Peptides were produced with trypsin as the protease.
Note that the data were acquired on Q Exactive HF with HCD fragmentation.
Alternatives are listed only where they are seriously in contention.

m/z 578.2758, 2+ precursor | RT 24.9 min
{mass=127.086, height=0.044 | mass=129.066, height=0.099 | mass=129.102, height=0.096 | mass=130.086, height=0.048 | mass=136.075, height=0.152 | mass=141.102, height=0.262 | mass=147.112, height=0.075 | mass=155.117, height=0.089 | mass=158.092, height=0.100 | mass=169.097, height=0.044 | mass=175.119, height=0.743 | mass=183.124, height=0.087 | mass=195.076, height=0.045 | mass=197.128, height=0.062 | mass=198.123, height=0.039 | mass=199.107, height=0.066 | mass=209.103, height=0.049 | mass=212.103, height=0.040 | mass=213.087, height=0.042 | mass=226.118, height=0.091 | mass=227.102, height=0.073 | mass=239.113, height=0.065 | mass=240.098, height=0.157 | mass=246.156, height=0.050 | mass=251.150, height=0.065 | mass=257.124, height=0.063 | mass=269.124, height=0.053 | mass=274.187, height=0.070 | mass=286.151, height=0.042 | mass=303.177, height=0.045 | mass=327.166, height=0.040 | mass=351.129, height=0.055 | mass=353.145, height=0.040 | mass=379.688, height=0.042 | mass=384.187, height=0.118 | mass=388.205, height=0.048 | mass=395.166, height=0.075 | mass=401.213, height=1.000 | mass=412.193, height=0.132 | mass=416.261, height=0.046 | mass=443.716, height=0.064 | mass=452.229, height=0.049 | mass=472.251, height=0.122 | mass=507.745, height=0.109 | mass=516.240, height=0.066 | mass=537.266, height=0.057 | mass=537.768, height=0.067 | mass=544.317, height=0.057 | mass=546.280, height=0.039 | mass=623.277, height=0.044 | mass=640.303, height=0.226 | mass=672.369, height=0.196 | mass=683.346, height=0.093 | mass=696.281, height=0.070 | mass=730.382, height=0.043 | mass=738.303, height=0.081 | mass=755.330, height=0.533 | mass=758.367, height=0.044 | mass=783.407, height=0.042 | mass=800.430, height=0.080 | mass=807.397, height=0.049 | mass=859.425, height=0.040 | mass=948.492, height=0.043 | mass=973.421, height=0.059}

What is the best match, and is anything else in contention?
[Delta:H(2)C(2)]-RNDLDDPER (high, 85%)

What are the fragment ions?
158.09  y1-NH3+
175.12  y1+
183.12  b1+
199.11  PE-CO internal
213.09  DP internal
227.10  PE internal
286.15  y2-H2O+
384.19  y3-NH3+
395.17  b3-NH3+
401.21  y3+
412.19  b3+
516.24  y4+
623.28  b5-NH3+
640.30  b5+
738.30  b6-NH3+
755.33  b6+
973.42  y8+

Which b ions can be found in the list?
b1, b3, b5 and b6.

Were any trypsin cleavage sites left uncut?
Number missed: 1, directly after R1.

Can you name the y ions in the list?
y1, y3, y4 and y8.

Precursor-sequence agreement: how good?
The calculated m/z is 578.2731, so the error is +4.7 ppm.